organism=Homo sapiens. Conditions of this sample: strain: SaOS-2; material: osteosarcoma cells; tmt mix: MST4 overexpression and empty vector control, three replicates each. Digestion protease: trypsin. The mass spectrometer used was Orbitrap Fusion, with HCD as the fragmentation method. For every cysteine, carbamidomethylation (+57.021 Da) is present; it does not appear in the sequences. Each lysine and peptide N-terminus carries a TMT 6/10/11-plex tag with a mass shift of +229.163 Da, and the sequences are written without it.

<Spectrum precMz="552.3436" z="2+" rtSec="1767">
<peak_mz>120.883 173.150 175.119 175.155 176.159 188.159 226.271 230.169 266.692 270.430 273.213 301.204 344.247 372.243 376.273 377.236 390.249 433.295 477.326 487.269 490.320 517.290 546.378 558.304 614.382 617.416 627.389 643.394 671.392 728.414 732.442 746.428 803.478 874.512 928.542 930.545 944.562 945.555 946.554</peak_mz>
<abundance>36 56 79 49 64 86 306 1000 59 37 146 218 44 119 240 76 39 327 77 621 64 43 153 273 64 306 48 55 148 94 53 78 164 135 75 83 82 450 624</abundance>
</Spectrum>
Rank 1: AADALGK
P(correct): 99%
Other contenders: none found
PTMs: only the fixed ones
Formula: C43[13C]8H88N10[15N]2O14
Monoisotopic mass: 1102.6752 Da
Error: -2.3 ppm
Matched intensity: 59%
Bonds covered: 6 of 6
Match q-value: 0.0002
Protein match: Stalled ribosome sensor GCN1 (GCN1, Q92616)
Precursor neutral mass: 1102.673 Da
Annotated peaks:
m/z 376.273: y1
m/z 433.295: y2
m/z 546.378: y3
m/z 617.416: y4
m/z 732.442: y5
m/z 803.478: y6
m/z 301.204: b1
m/z 372.243: b2
m/z 487.269: b3
m/z 558.304: b4
m/z 671.392: b5
m/z 728.414: b6
m/z 273.213: a1
m/z 344.247: a2
m/z 643.394: a5
m/z 230.169: whole tag